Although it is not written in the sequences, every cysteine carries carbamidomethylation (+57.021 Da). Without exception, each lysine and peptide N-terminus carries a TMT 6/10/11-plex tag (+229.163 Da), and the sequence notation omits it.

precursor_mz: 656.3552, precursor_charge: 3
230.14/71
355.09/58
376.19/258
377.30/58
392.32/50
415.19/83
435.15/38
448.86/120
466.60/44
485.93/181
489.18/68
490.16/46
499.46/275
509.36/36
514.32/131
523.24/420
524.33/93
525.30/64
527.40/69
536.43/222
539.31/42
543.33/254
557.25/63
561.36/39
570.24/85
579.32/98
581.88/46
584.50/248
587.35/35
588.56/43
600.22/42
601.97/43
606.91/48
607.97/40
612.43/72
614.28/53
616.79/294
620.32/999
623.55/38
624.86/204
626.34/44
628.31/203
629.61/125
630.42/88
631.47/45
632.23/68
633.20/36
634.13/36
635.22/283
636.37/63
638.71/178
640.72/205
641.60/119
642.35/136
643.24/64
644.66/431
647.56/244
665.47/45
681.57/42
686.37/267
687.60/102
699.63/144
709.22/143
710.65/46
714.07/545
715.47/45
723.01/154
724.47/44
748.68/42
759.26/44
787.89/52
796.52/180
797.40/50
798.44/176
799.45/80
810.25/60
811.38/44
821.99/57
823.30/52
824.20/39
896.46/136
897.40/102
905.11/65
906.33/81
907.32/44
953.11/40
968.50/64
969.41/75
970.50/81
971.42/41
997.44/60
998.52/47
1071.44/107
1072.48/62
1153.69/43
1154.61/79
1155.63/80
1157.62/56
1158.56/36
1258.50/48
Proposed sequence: VAGTQPITCTWM[+15.9949]K (99%)
Modifications: oxidation on M12
Elemental formula: C81[13C]8H145N19[15N]2O24S2
Matched intensity: 33%
Order taken from the database: V1-Q5, P6-I7
Interpreted peaks:
  376.19 y1
  377.30 y1 13C
  448.86 b7++
  485.93 y5++
  499.46 b8++
  523.24 y2
  524.33 y2 13C
  536.43 y6++
  570.24 b9-H2O++
  579.32 b9++
  686.37 b5
  709.22 y3
  714.07 b11-H2O++
  723.01 b11++
  796.52 b12++
  896.46 b7
  970.50 y5
  971.42 y5 13C
  997.44 b8
  998.52 b8 13C
  1071.44 y6
  1072.48 y6 13C
  1157.62 b9
  1158.56 b9 13C
  1258.50 b10

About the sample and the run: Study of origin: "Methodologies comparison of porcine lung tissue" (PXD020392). Organism of origin: Sus scrofa domesticus. Experimental condition: material: lung tissue; tmt mix: control and hydrogen sulfide inhalation lung samples; fraction: fraction 4. The peptides come from proteins digested with trypsin. Setup: Orbitrap Fusion Lumos, CID. Fragment masses are of low resolution, good to about 0.5 m/z.